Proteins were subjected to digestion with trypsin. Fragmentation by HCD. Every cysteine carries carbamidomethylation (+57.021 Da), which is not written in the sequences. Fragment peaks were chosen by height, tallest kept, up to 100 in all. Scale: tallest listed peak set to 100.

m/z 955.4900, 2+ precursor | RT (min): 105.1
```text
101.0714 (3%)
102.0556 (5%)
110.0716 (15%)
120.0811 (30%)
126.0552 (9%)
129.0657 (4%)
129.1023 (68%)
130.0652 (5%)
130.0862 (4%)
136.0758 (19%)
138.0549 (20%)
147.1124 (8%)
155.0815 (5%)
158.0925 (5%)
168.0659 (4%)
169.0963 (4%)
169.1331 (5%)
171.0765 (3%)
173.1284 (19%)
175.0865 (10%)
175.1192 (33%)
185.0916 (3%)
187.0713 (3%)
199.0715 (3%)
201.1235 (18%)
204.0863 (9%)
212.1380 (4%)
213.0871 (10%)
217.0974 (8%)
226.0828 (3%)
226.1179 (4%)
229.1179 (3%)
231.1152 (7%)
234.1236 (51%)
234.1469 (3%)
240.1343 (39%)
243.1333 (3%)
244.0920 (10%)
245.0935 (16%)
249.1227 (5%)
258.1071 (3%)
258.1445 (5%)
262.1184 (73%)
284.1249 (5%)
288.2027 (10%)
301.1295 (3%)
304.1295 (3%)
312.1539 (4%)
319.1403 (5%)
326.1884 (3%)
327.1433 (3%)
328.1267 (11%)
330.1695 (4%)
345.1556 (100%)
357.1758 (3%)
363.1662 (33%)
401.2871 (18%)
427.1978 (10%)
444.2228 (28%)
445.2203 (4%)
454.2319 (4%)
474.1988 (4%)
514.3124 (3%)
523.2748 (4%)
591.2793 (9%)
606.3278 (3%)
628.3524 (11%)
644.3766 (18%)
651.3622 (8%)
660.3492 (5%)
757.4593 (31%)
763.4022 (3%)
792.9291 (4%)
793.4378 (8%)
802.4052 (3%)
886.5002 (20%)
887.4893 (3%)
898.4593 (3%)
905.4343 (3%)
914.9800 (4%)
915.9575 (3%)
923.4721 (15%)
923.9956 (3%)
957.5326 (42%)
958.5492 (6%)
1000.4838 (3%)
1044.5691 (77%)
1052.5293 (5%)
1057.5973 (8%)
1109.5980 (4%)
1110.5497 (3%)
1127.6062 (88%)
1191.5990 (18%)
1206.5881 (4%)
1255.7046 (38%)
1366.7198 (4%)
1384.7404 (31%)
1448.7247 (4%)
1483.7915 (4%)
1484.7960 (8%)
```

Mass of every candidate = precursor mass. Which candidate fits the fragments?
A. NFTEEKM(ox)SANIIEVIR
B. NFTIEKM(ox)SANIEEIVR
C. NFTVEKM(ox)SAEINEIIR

Answer: C

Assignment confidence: 0.99
Peaks accounted for: 175.1192 y1 | 288.2027 y2 | 401.2871 y3 | 644.3766 y5 | 757.4593 y6 | 886.5002 y7 | 957.5326 y8 | 1044.5691 y9 | 1191.5990 y10 | 660.3492 y11^2 | 1448.7247 y12 | 898.4593 y15^2 | 262.1184 b2 | 363.1662 b3 | 591.2793 b5 | 158.0925 y1-NH3 | 1127.6062 y10-CH4SO | 1255.7046 y11-CH4SO | 628.3524 y11-CH4SO^2 | 1384.7404 y12-CH4SO | 245.0935 b2-NH3 | 345.1556 b3-H2O | 444.2228 b4-H2O | 802.4052 b7-CH4SO | 234.1236 a2 | 173.1284 internal TV-CO | 201.1235 internal TV | 226.0828 internal NE-H2O | 229.1179 internal VE | 240.1343 internal EK-H2O | 243.1333 internal EI | 244.0920 internal NE | 249.1227 internal FT | 258.1445 internal EK | 357.1758 internal EIN | 102.0556 immonium E | 120.0811 immonium F